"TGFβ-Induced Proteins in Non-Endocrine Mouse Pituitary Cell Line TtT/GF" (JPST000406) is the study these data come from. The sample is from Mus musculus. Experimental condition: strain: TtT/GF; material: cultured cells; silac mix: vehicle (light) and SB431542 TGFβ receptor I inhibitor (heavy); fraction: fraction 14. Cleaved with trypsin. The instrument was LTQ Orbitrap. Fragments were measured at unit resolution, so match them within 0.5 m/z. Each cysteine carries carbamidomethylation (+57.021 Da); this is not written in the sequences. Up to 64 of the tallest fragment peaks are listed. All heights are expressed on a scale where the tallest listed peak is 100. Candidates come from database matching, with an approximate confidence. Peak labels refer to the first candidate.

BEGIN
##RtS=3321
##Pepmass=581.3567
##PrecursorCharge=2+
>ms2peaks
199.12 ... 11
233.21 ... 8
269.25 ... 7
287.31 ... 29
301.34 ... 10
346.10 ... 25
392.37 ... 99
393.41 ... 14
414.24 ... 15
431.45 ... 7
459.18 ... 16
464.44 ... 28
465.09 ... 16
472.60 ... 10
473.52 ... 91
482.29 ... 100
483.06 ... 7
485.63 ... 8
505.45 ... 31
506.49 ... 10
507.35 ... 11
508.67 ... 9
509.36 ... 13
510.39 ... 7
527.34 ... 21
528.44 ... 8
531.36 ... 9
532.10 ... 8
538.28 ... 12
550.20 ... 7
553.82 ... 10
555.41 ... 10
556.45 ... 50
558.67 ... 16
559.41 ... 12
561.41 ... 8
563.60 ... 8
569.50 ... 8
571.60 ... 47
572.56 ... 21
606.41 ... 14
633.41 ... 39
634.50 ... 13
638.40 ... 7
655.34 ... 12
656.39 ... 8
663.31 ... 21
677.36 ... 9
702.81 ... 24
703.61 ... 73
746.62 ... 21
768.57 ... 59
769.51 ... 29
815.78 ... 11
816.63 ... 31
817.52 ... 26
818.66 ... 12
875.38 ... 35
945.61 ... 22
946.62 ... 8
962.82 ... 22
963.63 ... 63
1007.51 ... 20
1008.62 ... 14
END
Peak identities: 287.31 [y2 +K[+6.0201]K[+6.0201]] | 556.45 [y5 +GPD] | 703.61 [y6 +F] | 816.63 [y7 +I] | 963.63 [y8 +F] | 532.10 [y9^2+ +V] | 199.12 [b2 +VV] | 346.10 [b3 +F] | 459.18 [b4 +I] | 606.41 [b5 +F] | 663.31 [b6 +G] | 875.38 [b8 +PD] | 505.45 [b9^2+ +K[+6.0201]] | 269.25 [y2-H2O] | 945.61 [y8-H2O] | 431.45 [a4] | 482.29 [y8^2+ or y4-NH3] | 946.62 [y8-H2O isotope]
Candidates: {"VVFIFGPDK[+6.0201]K[+6.0201]": "almost certain, 99%"}
Mods: a heavy SILAC label on K9 and a heavy SILAC label on K10 | Explained intensity: 39% | Backbone bonds with an ion: 8 of 9 | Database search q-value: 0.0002 | Neutral mass: 1160.699 Da | Order not fixed by the main ion series: P7-D8